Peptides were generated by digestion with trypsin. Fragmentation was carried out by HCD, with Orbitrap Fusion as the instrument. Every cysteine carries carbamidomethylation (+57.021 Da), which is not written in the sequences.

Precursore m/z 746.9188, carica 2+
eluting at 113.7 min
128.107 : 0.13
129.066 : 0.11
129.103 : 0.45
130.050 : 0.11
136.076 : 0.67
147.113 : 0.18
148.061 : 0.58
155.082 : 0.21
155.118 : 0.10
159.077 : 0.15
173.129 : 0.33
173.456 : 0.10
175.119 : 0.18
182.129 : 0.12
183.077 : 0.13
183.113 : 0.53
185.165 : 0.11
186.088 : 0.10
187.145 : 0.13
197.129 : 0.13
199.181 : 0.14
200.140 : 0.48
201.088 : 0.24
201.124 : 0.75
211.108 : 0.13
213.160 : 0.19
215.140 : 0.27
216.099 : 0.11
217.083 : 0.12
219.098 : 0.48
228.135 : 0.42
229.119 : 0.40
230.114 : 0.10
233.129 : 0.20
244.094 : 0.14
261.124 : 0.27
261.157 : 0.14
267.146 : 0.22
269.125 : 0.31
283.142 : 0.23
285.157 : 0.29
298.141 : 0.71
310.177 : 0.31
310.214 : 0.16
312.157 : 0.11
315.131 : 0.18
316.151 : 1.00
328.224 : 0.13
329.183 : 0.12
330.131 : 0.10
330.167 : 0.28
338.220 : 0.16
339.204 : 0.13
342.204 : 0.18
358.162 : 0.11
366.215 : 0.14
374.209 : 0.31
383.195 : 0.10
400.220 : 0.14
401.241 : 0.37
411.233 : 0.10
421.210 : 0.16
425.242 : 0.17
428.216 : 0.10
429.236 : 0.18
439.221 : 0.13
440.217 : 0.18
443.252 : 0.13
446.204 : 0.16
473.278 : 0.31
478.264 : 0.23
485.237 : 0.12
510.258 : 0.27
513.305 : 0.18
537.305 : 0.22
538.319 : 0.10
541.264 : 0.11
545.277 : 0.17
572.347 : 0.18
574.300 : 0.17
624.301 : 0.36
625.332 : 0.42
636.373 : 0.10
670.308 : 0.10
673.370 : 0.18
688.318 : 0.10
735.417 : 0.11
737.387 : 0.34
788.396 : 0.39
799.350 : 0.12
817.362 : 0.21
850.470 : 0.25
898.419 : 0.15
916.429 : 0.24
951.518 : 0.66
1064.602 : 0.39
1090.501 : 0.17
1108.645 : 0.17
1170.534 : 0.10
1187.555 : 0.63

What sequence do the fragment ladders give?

The precursor m/z of 746.9188 at charge 2+ translates to a neutral mass of 1491.823 Da.

Take water plus a proton (19.018) as the start and read the y series from the C-terminus:
y1 147.113: +128.095 = K
y2 310.177: +163.064 = Y
y3 439.221: +129.044 = E
y4 510.258: +71.037 = A
y5 624.301: +114.043 = N
y6 737.387: +113.086 = L/I
y7 850.470: +113.083 = L/I
y8 951.518: +101.048 = T
y9 1064.602: +113.084 = L/I
From the end of the y ladder to the whole peptide (MH+): 428.23 = an open gap

The b-ion series, read from the N-terminus, with a start of 1.007 (one proton):
b2 201.124: +200.117 = a gap that fits L/I + S, or T + V (order open)
b3 316.151: +115.027 = D
b4 429.236: +113.085 = L/I

Together the steps give (200.117 Da)DLLTLLNAEYK, with each open stretch written as its mass. L stands for leucine or isoleucine, which have the same mass.

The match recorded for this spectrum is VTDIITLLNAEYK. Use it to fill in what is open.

Gap 200.117 -> VT (200.116)
Whole peptide: calculated 1491.818 Da, measured 1491.823.

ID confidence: 0.99
Peak labels: 129.103 [y1-H2O]; 136.076 [immonium Y]; 147.113 [y1]; 173.129 [a2]; 183.113 [b2-H2O]; 201.124 [b2]; 298.141 [b3-H2O]; 310.177 [y2]; 310.214 [internal-IIT-H2O]; 312.157 [internal-TDI-H2O]; 315.131 [internal-NAE]; 316.151 [b3]; 328.224 [internal-IIT]; 330.167 [internal-TDI]; 342.204 [internal-DII]; 401.241 [a4]; 421.210 [y3-H2O]; 428.216 [internal-LNAE]; 429.236 [b4]; 439.221 [y3]; 443.252 [internal-TDII]; 510.258 [y4]; 624.301 [y5]; 737.387 [y6]; 850.470 [y7]; 951.518 [y8]; 1064.602 [y9]